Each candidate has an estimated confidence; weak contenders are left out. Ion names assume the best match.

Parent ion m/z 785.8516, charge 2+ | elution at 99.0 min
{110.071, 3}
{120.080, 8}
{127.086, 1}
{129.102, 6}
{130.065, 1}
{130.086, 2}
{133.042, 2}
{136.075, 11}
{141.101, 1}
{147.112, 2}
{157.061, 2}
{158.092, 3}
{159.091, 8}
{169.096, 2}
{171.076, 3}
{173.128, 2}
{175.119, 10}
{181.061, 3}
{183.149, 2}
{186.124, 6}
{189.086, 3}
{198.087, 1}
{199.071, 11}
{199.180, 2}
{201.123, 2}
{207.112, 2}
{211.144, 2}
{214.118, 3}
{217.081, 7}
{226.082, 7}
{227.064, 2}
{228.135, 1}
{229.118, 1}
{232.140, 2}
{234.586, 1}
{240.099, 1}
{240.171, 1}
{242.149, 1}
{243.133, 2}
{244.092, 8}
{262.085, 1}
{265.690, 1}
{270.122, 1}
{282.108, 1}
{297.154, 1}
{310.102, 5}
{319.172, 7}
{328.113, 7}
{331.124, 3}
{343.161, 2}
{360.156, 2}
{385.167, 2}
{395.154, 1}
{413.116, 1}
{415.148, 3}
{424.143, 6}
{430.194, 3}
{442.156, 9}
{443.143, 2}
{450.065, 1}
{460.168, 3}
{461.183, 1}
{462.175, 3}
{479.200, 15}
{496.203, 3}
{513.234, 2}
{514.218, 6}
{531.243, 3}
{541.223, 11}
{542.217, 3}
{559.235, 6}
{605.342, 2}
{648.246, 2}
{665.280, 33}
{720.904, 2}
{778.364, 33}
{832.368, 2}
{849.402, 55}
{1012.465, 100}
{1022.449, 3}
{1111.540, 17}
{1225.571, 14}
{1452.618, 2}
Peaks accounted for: 133.042 (immonium C(cam)), 136.075 (immonium Y), 158.092 (y1-17), 159.091 (immonium W), 175.119 (y1), 186.124 (NV-28 internal), 189.086 (a2), 199.071 (b2-18), 214.118 (NV internal), 217.081 (b2), 226.082 (EN-18 internal), 232.140 (y2), 244.092 (EN internal), 319.172 (y3), 328.113 (b3-18), 331.124 (SEN internal), 343.161 (ENV internal), 430.194 (SENV internal), 442.156 (b4-18), 443.143 (b4-17), 460.168 (b4), 462.175 (y4-17), 479.200 (y4), 531.243 (a5), 541.223 (b5-18), 559.235 (b5), 665.280 (y5), 778.364 (y6), 832.368 (y7-17), 849.402 (y7), 1012.465 (y8), 1111.540 (y9), 1225.571 (y10)
Likeliest peptide: ESENVYALWC[Carbamidomethyl]SGR (99%)
PTMs: carbamidomethylation on C10; Formula: C67H99N19O23S; Precursor mass error: +0.3 ppm; Matched intensity: 79%; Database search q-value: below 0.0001; Organism: Mytilus edulis; Observed mass: 1569.689 Da; Order not fixed by the main ion series: E1-S2

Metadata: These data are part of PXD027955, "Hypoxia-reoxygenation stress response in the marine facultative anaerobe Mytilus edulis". The origin of the sample is Mytilus edulis. The protease here was trypsin. Instrument used: Q Exactive.